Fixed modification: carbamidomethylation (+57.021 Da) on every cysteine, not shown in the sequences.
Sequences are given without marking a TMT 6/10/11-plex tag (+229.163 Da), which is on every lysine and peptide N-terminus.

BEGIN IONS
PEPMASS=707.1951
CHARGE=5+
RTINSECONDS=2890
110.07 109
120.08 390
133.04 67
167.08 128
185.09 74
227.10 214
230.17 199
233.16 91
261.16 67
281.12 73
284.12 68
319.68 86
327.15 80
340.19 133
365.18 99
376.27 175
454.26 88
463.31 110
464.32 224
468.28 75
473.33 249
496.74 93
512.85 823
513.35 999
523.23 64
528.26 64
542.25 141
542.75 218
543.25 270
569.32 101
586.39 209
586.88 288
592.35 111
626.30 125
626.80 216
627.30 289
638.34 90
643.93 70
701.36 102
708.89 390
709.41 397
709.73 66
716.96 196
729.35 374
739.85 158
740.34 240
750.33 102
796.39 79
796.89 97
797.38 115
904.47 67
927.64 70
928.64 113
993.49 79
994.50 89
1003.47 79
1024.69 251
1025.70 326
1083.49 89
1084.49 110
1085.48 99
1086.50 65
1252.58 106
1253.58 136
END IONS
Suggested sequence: THTCPPCPAPELLGGPSVFLFPPKPK [90%]
Modified residues: only the fixed ones; Chemical formula: C156[13C]12H262N35[15N]3O40S2; Matched intensity: 47%; Cleavages seen: 10 of 25; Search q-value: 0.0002; Measured neutral mass: 3530.939 Da; Order not fixed by the main ion series: T1-H2, P5-C7, P8-A9, P10-L20, P23-K24
Fragment ions: immonium H at 110.07 | immonium F at 120.08 | immonium C(cam) at 133.04 | intact tag at 230.17 | int(PEL) at 340.19 | b_4^2 at 365.18 | y_1 at 376.27 | y_4^2 at 464.32 | b_2 at 468.28 | y_2 at 473.33 | y_5^2 at 512.85 | y_5^2+i at 513.35 | int(PPCPA) at 523.23 | b_7^2 at 542.25 | b_3 at 569.32 | y_6^2 at 586.39 | b_9^2 at 626.30 | a_4 at 701.36 | b_4 at 729.35 | y_4 at 927.64 | y_5 at 1024.69 | b_7 at 1083.49 | b_7+i at 1084.49

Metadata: Sample from Homo sapiens. Conditions of this sample: material: vitreous humor. For digestion, trypsin was used. Mass spectrometer: Orbitrap Exploris 480. Fragmentation method: HCD.